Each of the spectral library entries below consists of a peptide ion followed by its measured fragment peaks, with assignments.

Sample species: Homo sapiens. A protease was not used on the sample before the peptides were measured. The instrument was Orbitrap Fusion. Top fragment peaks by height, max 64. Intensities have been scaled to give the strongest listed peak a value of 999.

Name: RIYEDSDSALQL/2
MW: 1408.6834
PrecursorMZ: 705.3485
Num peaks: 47
131.117 13
132.102 17 y1
157.134 13
173.478 13
173.487 26
185.055 10
197.128 52
225.124 12
242.150 235 y2-18
243.134 102 y2-17
260.160 31 y2
356.217 13 y3-17
431.189 13 b7-18(2+)
433.255 38 b3
483.710 13 b8(2+)
496.225 11
562.298 42 b4
660.297 19 b5-17
677.324 158 b5
764.357 40 b6
765.849 10
781.380 13
782.369 13
861.374 18 b7-18
862.359 23 b7-17
879.383 318 b7
921.392 14
936.405 13
938.416 17 a8
948.405 341 b8-18
952.326 13
966.416 269 b8
991.449 27
992.421 15
1007.451 23
1009.344 11
1009.459 456 a9
1019.439 107 b9-18
1036.474 15
1037.454 999 b9
1043.612 12
1104.531 16
1105.516 33
1122.542 562 a10
1150.536 384 b10
1250.597 17 a11
1278.585 44 b11
Confidence: near certain

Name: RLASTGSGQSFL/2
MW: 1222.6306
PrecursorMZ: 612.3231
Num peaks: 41
120.079 680 immonium F
127.935 50
128.278 70
135.929 77
136.075 82
145.990 58
167.056 64
173.486 277
180.083 62
186.654 86
189.549 63
207.112 275 int(SF-28)
218.005 75
235.106 142 int(SF)
239.095 155
248.254 91
252.864 55
255.110 113
259.317 84
279.170 169 y2
299.062 192
328.183 112 b7-18(2+)
355.070 872
420.994 110
464.236 153 b10-18(2+)
523.471 121
529.306 137 b5
558.275 113
586.332 188 b6
645.362 130
666.360 176
673.366 273 b7
713.128 940
730.385 342 b8
747.407 177
830.444 291 a9
858.443 281 b9
917.482 419 a10
927.463 999 b10-18
945.474 798 b10
1064.549 205
Confidence: near certain

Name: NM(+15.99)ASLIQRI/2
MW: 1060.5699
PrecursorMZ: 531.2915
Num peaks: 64
110.071 38
120.081 28
129.102 70
132.102 25 y1
143.117 34
153.065 20
170.092 66
173.128 30 int(SL-28)
173.480 40
181.060 199
182.068 22
187.144 102
193.061 33
198.087 54 b2-64
201.123 24 int(SL)
215.138 40
229.154 47
233.150 25
245.059 35 b2-17
251.149 25
252.098 31
262.085 213 b2
269.124 33 b3-64
288.203 39 y2
299.068 28
324.674 67
333.122 31 b3
346.687 43
368.179 20
399.234 30 y3-17
411.199 20
416.261 177 y3
432.226 29
437.710 54
472.239 38
477.242 25
481.774 21
529.345 319 y4
545.359 25
605.305 23
616.376 78
642.429 241 y5
669.404 25
687.413 147
716.388 21
718.386 43
729.460 756 y6
771.395 25
782.480 31 y7-18
789.463 42
800.497 999 y7
810.489 24
817.453 43
845.439 23
845.533 24
891.443 82
893.518 38
909.450 746
929.349 26
935.469 64
957.510 39
963.523 61
1012.700 21
1039.557 34
Confidence: near certain

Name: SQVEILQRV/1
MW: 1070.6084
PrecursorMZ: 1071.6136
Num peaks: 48
146.581 30
146.596 36
146.614 82
146.652 11
173.481 45
187.718 12
216.098 76 b2
216.423 10
216.841 11
229.118 28
242.149 31
257.161 13
274.185 16 y2
315.166 70 b3
329.369 14
342.202 29 int(VEI)
345.140 19
375.630 14
385.220 32
402.244 23 y3
426.198 30 b4-18
427.182 33 b4-17
440.214 18
444.209 238 b4
498.302 31 y4-17
510.584 16
515.330 32 y4
529.300 31 a5
529.349 35
539.282 45 b5-18
557.294 107 b5
583.343 17
611.387 21 y5-17
628.414 154 y5
631.725 18
649.491 20
670.377 36 b6
773.896 19
926.537 43 a8
954.535 73 b8
955.521 24
957.460 20
972.548 999
976.833 20
1037.573 28
1041.604 41
1053.601 45 precursor-18
1054.589 49 precursor-17
Confidence: near certain